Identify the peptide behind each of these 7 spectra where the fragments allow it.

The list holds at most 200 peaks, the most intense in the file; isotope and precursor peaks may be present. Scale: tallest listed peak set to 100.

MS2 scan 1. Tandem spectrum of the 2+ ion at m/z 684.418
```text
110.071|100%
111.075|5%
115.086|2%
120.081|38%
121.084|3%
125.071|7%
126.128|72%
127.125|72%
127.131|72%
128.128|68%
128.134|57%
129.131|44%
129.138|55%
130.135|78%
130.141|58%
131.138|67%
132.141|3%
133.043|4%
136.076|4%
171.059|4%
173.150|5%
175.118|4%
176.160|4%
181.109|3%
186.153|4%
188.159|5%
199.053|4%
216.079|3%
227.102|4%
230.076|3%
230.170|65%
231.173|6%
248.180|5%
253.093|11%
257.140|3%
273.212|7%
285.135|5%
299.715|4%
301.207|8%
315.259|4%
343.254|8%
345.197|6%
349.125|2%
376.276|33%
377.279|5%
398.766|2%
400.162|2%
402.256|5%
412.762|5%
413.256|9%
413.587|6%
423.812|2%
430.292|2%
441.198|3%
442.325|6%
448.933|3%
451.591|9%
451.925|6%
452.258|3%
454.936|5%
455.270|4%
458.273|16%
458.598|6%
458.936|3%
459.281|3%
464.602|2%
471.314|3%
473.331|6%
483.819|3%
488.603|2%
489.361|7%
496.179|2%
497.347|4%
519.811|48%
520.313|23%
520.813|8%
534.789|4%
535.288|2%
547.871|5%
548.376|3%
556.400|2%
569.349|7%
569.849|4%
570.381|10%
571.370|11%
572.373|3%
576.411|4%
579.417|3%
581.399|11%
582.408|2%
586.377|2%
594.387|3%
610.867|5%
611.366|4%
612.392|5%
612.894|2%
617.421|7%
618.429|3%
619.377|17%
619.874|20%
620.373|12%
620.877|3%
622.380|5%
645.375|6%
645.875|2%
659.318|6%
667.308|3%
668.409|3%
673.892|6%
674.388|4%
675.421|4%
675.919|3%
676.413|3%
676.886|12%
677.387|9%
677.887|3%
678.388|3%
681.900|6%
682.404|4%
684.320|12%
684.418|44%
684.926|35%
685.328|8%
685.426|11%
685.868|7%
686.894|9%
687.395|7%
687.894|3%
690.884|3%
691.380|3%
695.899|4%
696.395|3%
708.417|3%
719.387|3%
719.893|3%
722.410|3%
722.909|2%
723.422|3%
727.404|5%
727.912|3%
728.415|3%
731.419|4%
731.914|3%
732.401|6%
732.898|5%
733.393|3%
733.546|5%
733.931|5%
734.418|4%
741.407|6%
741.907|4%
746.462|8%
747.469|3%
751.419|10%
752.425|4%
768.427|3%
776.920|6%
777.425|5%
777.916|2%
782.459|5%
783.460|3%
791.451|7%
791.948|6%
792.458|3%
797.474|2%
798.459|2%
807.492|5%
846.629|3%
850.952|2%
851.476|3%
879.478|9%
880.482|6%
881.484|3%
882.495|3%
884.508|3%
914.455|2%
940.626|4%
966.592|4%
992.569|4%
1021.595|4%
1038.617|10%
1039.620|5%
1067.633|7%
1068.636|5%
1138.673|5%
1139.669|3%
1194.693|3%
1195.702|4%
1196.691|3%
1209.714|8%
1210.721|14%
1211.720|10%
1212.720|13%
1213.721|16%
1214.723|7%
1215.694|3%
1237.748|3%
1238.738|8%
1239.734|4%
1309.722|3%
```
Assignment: [+229.1629]-DLLPNP[+15.9949]PK[+229.1629]
Conf.: 30%
Competing matches: [+229.1629]-DLLP[+15.9949]NPPK[+229.1629] - 5%
Assigned peaks under the best match:
376.276: y1+
473.331: y2+
586.377: y3+
797.474: y5+
345.197: b1+
458.273: b2+
571.370: b3+
668.409: b4+
782.459: b5+
992.569: b7+
569.349: y3-NH3+
682.404: y4-H2O+
430.292: a2+
675.421: prec-H2O++
684.418: prec++
230.170: intact tag
126.128: reporter
127.125: reporter
127.131: reporter
128.128: reporter
128.134: reporter
129.131: reporter
129.138: reporter
130.135: reporter
130.141: reporter
131.138: reporter
132.141: reporter isotope
231.173: intact tag isotope
377.279: y1+ isotope
459.281: b2+ isotope
572.373: b3+ isotope
675.919: prec-H2O++ isotope
684.926: prec++ isotope
685.426: prec++ 2nd isotope
783.460: b5+ isotope

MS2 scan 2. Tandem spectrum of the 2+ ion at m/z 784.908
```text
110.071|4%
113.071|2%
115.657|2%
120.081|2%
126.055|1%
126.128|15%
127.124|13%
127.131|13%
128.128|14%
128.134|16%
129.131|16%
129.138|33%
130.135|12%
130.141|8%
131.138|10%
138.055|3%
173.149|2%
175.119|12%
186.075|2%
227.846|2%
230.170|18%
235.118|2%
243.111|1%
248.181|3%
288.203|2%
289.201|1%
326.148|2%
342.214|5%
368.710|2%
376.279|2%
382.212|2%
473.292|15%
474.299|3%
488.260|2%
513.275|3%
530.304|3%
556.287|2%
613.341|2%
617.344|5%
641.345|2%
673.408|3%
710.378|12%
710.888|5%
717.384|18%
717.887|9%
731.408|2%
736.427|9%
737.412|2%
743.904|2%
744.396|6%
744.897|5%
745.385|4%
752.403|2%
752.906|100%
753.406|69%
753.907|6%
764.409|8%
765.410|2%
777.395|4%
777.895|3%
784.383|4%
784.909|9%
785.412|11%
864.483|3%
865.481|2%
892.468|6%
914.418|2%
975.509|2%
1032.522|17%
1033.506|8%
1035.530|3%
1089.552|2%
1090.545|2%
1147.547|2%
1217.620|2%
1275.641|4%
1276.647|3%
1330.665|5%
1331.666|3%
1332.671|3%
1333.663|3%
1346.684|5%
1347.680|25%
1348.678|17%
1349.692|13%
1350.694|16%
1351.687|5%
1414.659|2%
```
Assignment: K[+229.1629]DSGFQM[+15.9949]NQLR
Conf.: 85%
Competing matches: nothing close
Calculated monoisotopic mass: 1567.7980 Da
Share of listed intensity explained: 64%
Cleavages seen: 7 of 10
Protein: Serotransferrin (TF, P02787)
Taxon: Homo sapiens
Assigned peaks:
175.119: y1+
288.203: y2+
530.304: y4+
473.292: b2+
617.344: b4+
764.409: b5+
892.468: b6+
513.275: y4-NH3+
613.341: y5-CH4SO+
1032.522: y9-CH4SO+
1147.547: y10-CH4SO+
975.509: b7-CH4SO+
1089.552: b8-CH4SO+
752.906: prec-CH4SO++
784.909: prec++
120.081: F immonium
230.170: intact tag
126.128: reporter
127.124: reporter
127.131: reporter
128.128: reporter
128.134: reporter
129.131: reporter
129.138: reporter
130.135: reporter
130.141: reporter
131.138: reporter
474.299: b2+ isotope
753.406: prec-CH4SO++ isotope
753.907: prec-CH4SO++ 2nd isotope
765.410: b5+ isotope
785.412: prec++ isotope

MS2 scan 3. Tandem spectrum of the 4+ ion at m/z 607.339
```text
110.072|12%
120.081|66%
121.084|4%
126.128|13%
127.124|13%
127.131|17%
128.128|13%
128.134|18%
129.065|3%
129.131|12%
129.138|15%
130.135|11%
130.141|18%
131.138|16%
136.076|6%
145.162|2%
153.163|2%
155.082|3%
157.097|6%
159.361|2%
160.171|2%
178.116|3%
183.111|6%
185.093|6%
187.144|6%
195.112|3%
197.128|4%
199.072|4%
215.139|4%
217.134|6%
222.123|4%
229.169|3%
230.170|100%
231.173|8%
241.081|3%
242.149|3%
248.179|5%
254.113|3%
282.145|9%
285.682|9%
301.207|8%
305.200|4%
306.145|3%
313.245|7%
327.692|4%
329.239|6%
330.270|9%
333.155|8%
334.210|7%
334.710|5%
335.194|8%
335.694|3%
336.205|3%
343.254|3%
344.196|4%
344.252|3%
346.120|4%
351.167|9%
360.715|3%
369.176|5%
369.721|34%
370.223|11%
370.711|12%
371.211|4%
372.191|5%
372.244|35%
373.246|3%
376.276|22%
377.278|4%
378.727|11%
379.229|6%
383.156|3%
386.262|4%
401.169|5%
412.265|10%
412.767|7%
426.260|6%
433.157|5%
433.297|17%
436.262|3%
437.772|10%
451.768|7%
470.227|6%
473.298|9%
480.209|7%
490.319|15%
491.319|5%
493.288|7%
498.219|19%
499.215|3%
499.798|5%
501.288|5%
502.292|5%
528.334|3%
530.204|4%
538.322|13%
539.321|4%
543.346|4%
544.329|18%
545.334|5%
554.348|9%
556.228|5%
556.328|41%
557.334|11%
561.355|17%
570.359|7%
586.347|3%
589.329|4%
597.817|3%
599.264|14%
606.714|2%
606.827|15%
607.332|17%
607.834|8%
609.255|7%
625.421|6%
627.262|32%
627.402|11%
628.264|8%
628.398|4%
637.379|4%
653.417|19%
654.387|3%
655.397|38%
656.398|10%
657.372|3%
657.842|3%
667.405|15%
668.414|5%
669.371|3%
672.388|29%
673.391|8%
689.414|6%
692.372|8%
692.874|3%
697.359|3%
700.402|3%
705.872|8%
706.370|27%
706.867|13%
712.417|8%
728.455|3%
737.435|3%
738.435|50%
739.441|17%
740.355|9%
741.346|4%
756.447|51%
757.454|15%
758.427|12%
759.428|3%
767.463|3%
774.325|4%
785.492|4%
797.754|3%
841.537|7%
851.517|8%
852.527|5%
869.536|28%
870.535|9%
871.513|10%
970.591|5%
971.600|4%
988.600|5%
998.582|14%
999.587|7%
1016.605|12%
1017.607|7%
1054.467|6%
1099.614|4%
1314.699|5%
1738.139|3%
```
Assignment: unassigned

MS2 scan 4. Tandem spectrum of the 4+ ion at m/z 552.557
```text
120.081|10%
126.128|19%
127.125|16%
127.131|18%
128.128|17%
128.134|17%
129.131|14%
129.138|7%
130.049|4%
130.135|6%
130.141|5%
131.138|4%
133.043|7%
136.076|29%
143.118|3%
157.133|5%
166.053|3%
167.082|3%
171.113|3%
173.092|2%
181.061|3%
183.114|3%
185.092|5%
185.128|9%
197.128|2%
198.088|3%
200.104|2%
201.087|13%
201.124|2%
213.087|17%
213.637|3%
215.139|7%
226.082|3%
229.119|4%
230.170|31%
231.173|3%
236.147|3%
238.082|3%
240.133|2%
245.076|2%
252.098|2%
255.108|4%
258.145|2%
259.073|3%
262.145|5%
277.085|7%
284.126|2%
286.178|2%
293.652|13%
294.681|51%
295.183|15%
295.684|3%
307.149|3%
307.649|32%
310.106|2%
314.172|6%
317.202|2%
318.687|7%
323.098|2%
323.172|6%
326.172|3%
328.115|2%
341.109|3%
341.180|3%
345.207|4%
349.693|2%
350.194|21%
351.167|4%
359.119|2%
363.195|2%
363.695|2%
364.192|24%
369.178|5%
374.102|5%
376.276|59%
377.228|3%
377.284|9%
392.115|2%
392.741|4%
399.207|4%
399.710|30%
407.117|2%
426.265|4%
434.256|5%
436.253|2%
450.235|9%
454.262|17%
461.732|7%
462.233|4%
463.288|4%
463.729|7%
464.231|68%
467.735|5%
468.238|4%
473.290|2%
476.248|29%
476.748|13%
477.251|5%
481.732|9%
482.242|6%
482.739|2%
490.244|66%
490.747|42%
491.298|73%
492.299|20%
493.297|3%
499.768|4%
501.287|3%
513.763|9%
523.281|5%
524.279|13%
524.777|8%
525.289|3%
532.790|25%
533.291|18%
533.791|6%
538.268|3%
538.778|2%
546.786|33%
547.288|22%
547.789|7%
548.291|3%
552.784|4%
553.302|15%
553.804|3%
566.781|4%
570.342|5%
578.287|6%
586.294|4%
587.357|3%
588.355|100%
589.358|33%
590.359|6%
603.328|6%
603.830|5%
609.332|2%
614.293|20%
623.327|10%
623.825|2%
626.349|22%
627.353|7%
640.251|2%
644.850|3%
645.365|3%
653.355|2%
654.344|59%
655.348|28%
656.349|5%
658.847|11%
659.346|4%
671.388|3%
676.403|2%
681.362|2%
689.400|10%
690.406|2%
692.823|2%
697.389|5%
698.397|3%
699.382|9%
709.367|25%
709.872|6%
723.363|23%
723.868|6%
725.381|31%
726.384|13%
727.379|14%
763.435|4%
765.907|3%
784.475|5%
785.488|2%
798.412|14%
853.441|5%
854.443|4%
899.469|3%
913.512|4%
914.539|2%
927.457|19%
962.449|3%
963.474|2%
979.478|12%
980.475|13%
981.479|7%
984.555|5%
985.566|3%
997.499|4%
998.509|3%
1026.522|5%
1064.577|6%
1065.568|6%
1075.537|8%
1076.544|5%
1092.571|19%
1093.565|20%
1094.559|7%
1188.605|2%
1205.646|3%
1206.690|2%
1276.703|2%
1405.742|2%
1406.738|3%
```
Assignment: [+229.1629]-FGGYAQS[-18.0106]GLLAEITPDK[+229.1629]
Conf.: 90%
Competing matches: nothing close
Calculated monoisotopic mass: 2206.2040 Da
Share of listed intensity explained: 45%
Cleavages seen: 13 of 16
Protein: Maltose/maltodextrin-binding periplasmic protein (malE, P0AEX9)
Taxon: Escherichia coli
Assigned peaks:
376.276: y1+
491.298: y2+
588.355: y3+
294.681: y3++
689.400: y4+
345.207: y4++
434.256: b2+
654.344: b4+
725.381: b5+
853.441: b6+
979.478: b8+
1092.571: b9+
1205.646: b10+
1276.703: b11+
1405.742: b12+
473.290: y2-H2O+
570.342: y3-H2O+
671.388: y4-H2O+
784.475: y5-H2O+
392.741: y5-H2O++
913.512: y6-H2O+
984.555: y7-H2O+
962.449: b8-NH3+
1075.537: b9-NH3+
1188.605: b10-NH3+
463.288: a3+
626.349: a4+
697.389: a5+
1064.577: a9+
240.133: internal S[-18.0106]GL
255.108: internal QS[-18.0106]G
314.172: internal LAE
120.081: F immonium
136.076: Y immonium
230.170: intact tag
126.128: reporter
127.125: reporter
127.131: reporter
128.128: reporter
128.134: reporter
129.131: reporter
129.138: reporter
130.135: reporter
130.141: reporter
131.138: reporter
231.173: intact tag isotope
295.183: y3++ isotope
295.684: y3++ 2nd isotope
492.299: y2+ isotope
589.358: y3+ isotope
590.359: y3+ 2nd isotope
627.353: a4+ isotope
655.348: b4+ isotope
656.349: b4+ 2nd isotope
690.406: y4+ isotope
698.397: a5+ isotope
726.384: b5+ isotope
854.443: b6+ isotope
980.475: b8+ isotope
981.479: b8+ 2nd isotope
985.566: y7-H2O+ isotope
1076.544: b9-NH3+ isotope
1406.738: b12+ isotope

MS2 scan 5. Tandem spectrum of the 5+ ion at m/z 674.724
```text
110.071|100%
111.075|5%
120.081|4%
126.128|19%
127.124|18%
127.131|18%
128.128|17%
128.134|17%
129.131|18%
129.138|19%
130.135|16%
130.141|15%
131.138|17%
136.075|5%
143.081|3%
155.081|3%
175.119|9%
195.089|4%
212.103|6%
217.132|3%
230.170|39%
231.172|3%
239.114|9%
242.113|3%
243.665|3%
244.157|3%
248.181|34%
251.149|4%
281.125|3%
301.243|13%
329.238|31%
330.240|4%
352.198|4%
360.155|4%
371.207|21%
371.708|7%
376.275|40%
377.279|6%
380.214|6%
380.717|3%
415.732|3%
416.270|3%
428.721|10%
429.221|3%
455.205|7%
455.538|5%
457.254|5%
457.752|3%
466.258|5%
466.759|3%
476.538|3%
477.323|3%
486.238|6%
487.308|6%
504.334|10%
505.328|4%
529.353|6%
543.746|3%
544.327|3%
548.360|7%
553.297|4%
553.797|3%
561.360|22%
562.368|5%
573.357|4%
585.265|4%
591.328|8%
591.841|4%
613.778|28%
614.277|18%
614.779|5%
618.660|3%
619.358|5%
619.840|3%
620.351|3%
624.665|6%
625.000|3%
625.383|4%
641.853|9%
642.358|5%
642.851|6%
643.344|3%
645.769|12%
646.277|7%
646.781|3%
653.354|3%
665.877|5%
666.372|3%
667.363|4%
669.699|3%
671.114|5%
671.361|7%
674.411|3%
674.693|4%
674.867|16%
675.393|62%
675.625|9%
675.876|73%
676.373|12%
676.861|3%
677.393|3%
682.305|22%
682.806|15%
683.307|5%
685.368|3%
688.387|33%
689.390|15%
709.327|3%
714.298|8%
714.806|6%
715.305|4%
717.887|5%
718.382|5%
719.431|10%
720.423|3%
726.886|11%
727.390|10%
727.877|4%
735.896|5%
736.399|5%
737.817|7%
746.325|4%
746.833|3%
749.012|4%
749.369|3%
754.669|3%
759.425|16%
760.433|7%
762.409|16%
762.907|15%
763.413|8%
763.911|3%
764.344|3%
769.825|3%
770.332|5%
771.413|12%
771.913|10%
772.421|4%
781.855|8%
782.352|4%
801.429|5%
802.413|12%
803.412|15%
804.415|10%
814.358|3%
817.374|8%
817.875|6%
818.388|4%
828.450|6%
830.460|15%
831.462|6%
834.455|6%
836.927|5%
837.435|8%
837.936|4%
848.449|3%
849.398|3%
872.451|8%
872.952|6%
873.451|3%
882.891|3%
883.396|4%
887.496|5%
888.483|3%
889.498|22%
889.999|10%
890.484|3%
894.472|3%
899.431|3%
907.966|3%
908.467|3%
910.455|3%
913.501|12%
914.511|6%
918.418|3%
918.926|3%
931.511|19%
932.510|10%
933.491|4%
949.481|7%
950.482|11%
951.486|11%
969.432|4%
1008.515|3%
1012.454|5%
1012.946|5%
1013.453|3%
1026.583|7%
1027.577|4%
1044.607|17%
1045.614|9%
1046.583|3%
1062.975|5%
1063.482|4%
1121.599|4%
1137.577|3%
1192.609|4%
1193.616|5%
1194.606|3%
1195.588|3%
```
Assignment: [+229.1629]-VPFDAATLHTSTAMAAQHGM[+15.9949]DDDGTGQK[+229.1629] with a sodium ion in place of a proton (+21.982 Da) (unlocalised)
Conf.: 85%
Competing matches: nothing close
Protein: Gelsolin (GSN, P06396)
Taxon: Homo sapiens
Assigned peaks:
376.275: y1+
504.334: y2+
561.360: y3+
719.431: y5+
428.721: y6++
486.238: y7++
543.746: y8++
645.769: y10++
714.298: y11++
476.538: y11+++
329.238: b1+
573.357: b3+
688.387: b4+
759.425: b5+
830.460: b6+
931.511: b7+
1044.607: b8+
591.328: b9++
641.853: b10++
685.368: b11++
735.896: b12++
771.413: b13++
836.927: b14++
872.451: b15++
907.966: b16++
487.308: y2-NH3+
244.157: y2-NH3++
544.327: y3-NH3+
613.778: y10-CH4SO++
682.305: y11-CH4SO++
769.825: y12-NH3++
913.501: b7-H2O+
1026.583: b8-H2O+
726.886: b12-H2O++
762.409: b13-H2O++
301.243: a1+
671.114: prec-H2O^5
143.081: internal AA
195.089: internal HG
239.114: internal HT
251.149: internal LH
352.198: internal TLH
360.155: internal PFD
110.071: H immonium
120.081: F immonium
230.170: intact tag
126.128: reporter
127.124: reporter
127.131: reporter
128.128: reporter
128.134: reporter
129.131: reporter
129.138: reporter
130.135: reporter
130.141: reporter
131.138: reporter
111.075: H immonium isotope
231.172: intact tag isotope
330.240: b1+ isotope
377.279: y1+ isotope
429.221: y6++ isotope
562.368: y3+ isotope
614.277: y10-CH4SO++ isotope
614.779: y10-CH4SO++ 2nd isotope
642.358: b10++ isotope
646.277: y10++ isotope
646.781: y10++ 2nd isotope
682.806: y11-CH4SO++ isotope
683.307: y11-CH4SO++ 2nd isotope
689.390: b4+ isotope
714.806: y11++ isotope
715.305: y11++ 2nd isotope
727.390: b12-H2O++ isotope
736.399: b12++ isotope
760.433: b5+ isotope
762.907: b13-H2O++ isotope
763.413: b13-H2O++ 2nd isotope
763.911: b13-H2O++ 3rd isotope
770.332: y12-NH3++ isotope
771.913: b13++ isotope
772.421: b13++ 2nd isotope
831.462: b6+ isotope
837.435: b14++ isotope
837.936: b14++ 2nd isotope
872.952: b15++ isotope
873.451: b15++ 2nd isotope
908.467: b16++ isotope
914.511: b7-H2O+ isotope
932.510: b7+ isotope
1045.614: b8+ isotope

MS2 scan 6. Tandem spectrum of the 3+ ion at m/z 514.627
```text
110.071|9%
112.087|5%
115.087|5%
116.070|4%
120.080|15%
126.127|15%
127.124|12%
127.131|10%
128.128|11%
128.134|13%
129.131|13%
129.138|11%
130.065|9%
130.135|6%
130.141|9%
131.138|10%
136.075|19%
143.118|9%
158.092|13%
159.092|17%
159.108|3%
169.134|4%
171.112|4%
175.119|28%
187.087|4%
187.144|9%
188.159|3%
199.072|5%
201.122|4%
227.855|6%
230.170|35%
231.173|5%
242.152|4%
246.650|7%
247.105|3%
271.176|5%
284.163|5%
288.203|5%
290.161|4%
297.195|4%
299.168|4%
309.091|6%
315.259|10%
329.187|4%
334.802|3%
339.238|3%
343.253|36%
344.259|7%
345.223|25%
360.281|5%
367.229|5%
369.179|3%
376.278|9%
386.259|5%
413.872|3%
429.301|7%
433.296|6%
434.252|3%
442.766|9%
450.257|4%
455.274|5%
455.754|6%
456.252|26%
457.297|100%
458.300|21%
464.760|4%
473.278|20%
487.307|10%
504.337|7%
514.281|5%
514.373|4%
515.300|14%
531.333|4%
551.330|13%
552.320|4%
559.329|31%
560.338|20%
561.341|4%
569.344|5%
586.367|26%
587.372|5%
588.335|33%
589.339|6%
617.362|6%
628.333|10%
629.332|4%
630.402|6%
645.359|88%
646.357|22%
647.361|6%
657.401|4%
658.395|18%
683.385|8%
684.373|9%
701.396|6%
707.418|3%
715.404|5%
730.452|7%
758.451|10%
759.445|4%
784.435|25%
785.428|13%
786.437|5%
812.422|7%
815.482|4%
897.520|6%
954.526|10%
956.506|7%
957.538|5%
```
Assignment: [+229.1629]-LNMGIT[-18.0106]DLQGLR
Conf.: 70%
Competing matches: [+229.1629]-LNMGITD[-18.0106]LQGLR - 20%
Assigned peaks under the best match:
175.119: y1+
288.203: y2+
345.223: y3+
473.278: y4+
586.367: y5+
701.396: y6+
784.435: y7+
897.520: y8+
954.526: y9+
343.253: b1+
457.297: b2+
588.335: b3+
645.359: b4+
758.451: b5+
956.506: b7+
158.092: y1-NH3+
271.176: y2-NH3+
455.274: y4-H2O+
456.252: y4-NH3+
569.344: y5-NH3+
683.385: y6-H2O+
684.373: y6-NH3+
628.333: b4-NH3+
315.259: a1+
429.301: a2+
617.362: a4+
730.452: a5+
143.118: internal GI-CO
171.112: internal GI
199.072: internal T[-18.0106]D
242.152: internal LQ
369.179: internal GIT[-18.0106]D
112.087: R-NH3 immonium
230.170: intact tag
126.127: reporter
127.124: reporter
127.131: reporter
128.128: reporter
128.134: reporter
129.131: reporter
129.138: reporter
130.135: reporter
130.141: reporter
131.138: reporter
231.173: intact tag isotope
344.259: b1+ isotope
458.300: b2+ isotope
587.372: y5+ isotope
589.339: b3+ isotope
629.332: b4-NH3+ isotope
646.357: b4+ isotope
647.361: b4+ 2nd isotope

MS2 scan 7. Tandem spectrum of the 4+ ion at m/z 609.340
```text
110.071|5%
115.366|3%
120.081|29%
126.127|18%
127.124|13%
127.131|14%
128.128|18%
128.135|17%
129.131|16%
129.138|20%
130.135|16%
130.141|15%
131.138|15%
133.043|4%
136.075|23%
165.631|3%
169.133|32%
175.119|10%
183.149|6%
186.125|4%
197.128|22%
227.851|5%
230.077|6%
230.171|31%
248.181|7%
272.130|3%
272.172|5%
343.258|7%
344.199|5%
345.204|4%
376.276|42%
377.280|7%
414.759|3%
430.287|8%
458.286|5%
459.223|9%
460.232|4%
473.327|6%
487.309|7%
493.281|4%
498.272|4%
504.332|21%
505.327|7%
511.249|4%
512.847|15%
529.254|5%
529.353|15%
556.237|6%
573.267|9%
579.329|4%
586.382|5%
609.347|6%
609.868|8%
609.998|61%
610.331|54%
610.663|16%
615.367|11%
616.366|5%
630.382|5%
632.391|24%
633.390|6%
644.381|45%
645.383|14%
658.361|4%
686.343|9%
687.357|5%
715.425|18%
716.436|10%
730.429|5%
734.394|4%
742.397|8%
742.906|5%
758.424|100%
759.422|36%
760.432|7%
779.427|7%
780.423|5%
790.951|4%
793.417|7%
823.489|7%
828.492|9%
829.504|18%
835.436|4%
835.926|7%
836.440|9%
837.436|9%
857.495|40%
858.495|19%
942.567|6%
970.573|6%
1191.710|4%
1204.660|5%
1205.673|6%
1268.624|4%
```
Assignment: [+229.1629]-ISVN[+0.9840]NVLPVFDNLM[+15.9949]QQK[+229.1629]
Conf.: 95%
Competing matches: nothing close
Calculated monoisotopic mass: 2433.3343 Da
Share of listed intensity explained: 62%
Cleavages seen: 11 of 16
Protein: Cathepsin D (CTSD, P07339)
Taxon: Homo sapiens
Assigned peaks:
376.276: y1+
504.332: y2+
632.391: y3+
779.427: y4+
343.258: b1+
430.287: b2+
529.353: b3+
644.381: b4+
758.424: b5+
857.495: b6+
970.573: b7+
487.309: y2-NH3+
615.367: y3-NH3+
715.425: y4-CH4SO+
730.429: a5+
169.133: internal PV-CO
197.128: internal PV
230.077: internal N[+0.9840]N
344.199: internal PVF
459.223: internal PVFD
573.267: internal PVFDN
120.081: F immonium
230.171: intact tag
126.127: reporter
127.124: reporter
127.131: reporter
128.128: reporter
128.135: reporter
129.131: reporter
129.138: reporter
130.135: reporter
130.141: reporter
131.138: reporter
377.280: y1+ isotope
616.366: y3-NH3+ isotope
633.390: y3+ isotope
645.383: b4+ isotope
759.422: b5+ isotope
760.432: b5+ 2nd isotope
858.495: b6+ isotope

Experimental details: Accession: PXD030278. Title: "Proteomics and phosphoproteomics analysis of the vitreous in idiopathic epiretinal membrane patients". The sample material stems from Homo sapiens. The sample: material: vitreous humor. The proteins had been digested by trypsin. Acquisition: HCD on Orbitrap Exploris 480.